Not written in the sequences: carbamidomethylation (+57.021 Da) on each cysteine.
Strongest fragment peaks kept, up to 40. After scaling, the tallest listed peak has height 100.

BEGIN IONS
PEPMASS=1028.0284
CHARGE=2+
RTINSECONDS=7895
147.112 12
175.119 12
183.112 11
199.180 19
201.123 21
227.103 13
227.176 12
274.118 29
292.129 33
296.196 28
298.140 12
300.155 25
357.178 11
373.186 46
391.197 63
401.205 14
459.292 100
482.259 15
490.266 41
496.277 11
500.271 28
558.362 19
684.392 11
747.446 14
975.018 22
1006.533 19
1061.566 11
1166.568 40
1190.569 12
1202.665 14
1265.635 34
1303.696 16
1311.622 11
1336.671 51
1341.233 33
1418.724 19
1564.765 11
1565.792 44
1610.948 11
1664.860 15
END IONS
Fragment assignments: 147.112 -> y1, 459.292 -> y4, 558.362 -> y5, 1303.696 -> y12, 1418.724 -> y13, 1565.792 -> y14, 1664.860 -> y15, 292.129 -> b2, 391.197 -> b3, 490.266 -> b4, 1311.622 -> b12, 274.118 -> b2-H2O, 373.186 -> b3-H2O, 183.112 -> TV-H2O internal, 201.123 -> TV internal
Likeliest peptide: (+43.01)-FTVVFDTGSSNLWVPSKK
How sure: 85%
Molecular formula: C95H143N23O28
Monoisotopic mass: 2054.0473 Da
Precursor mass error: -2.5 ppm
Share of listed intensity explained: 50%
Neutral mass: 2054.042 Da
Stretches of unproven order: F1-T2, T7-L12, P15-K17

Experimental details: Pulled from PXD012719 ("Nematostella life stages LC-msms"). Material from Nematostella vectensis was analysed. Protease used: trypsin. Instrument and fragmentation method: Q Exactive, HCD.